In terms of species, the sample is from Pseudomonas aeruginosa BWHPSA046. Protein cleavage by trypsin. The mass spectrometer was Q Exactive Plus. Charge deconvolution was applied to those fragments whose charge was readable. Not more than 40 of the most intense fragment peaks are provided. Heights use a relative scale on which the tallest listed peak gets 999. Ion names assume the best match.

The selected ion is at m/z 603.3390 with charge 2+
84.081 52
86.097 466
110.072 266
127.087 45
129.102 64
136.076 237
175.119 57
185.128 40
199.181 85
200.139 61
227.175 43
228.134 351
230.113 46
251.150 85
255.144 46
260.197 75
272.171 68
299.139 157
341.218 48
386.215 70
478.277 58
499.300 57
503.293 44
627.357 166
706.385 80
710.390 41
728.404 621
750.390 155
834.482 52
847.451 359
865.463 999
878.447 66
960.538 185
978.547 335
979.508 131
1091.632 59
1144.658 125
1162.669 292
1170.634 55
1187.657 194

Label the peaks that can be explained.
175.119 [y(1) +R] | 272.171 [y(2) +P] | 386.215 [y(3) +N] | 499.300 [y(4) +I] | 627.357 [y(5) +Q] | 728.404 [y(6) +T] | 865.463 [y(7) +H] | 978.547 [y(8) +L] | 1091.632 [y(9) +I] | 228.134 [b(2) +[+43.0058]-AI] | 341.218 [b(3) +L] | 478.277 [b(4) +H] | 255.144 [y(2)-NH3] | 710.390 [y(6)-H2O] | 847.451 [y(7)-H2O] | 960.538 [y(8)-H2O] | 200.139 [a(2)] | 199.181 [int IL-CO] | 227.175 [int IL] | 230.113 [int TQ] | 251.150 [int LH] | 86.097 [imm L/I] | 110.072 [imm H]

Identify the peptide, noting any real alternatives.
* [+43.0058]-AILHTQINPR | 90%

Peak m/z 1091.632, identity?
Peak m/z 1091.632 -> y(9): the last 9 residues (ILHTQINPR), charge 1+.

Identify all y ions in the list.
y1, y2, y3, y4, y5, y6, y7, y8 and y9.